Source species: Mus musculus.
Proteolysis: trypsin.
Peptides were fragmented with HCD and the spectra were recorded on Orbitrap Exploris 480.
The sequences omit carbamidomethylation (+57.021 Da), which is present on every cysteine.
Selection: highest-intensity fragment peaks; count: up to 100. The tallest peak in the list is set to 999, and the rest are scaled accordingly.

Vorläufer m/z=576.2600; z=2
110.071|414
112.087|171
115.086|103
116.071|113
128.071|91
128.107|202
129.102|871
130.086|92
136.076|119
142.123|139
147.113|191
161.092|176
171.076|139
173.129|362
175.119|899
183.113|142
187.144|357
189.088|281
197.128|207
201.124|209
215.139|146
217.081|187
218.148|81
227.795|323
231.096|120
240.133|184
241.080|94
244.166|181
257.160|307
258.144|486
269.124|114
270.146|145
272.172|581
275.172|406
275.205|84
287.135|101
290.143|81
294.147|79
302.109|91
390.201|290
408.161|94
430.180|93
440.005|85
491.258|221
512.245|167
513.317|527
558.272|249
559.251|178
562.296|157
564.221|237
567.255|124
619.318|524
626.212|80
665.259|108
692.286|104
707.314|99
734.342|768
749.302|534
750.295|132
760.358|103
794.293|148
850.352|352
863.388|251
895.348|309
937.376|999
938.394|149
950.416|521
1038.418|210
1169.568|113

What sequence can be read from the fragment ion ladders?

The 2+ precursor at m/z 576.2600 corresponds to a neutral mass of 1150.505 Da.

The y series is read from the C-terminus and starts from water plus a proton (19.018):
y1 175.119: +156.101 = R
y2 290.143: +115.024 = D
y4 564.221: +274.078 = a gap that may be C(+57.02) + N (this step gives no order)
y5 692.286: +128.065 = Q
y6 749.302: +57.016 = G
y7 850.352: +101.050 = T
y8 937.376: +87.024 = S
y9 1038.418: +101.042 = T
How far from the last y ion to MH+? 113.09 = L/I

These steps get as far as LTSTGQ<gap 274.078>DR, leaving the gaps open. Each L may be isoleucine.

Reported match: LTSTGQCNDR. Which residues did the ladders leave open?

C(cam)N accounts for the 274.078 gap (calc. 274.074).
The whole peptide comes to 1150.504 Da, against 1150.505 measured.

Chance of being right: 99%
Marked peaks:
mz,ion
175.12,y1
290.14,y2
564.22,y4
692.29,y5
749.30,y6
850.35,y7
937.38,y8
1038.42,y9
215.14,b2
197.13,b2-H2O
187.14,a2
567.26,precursor-H2O++
269.12,int(TGQ-H2O)
287.14,int(TGQ)
112.09,imm(R-NH3)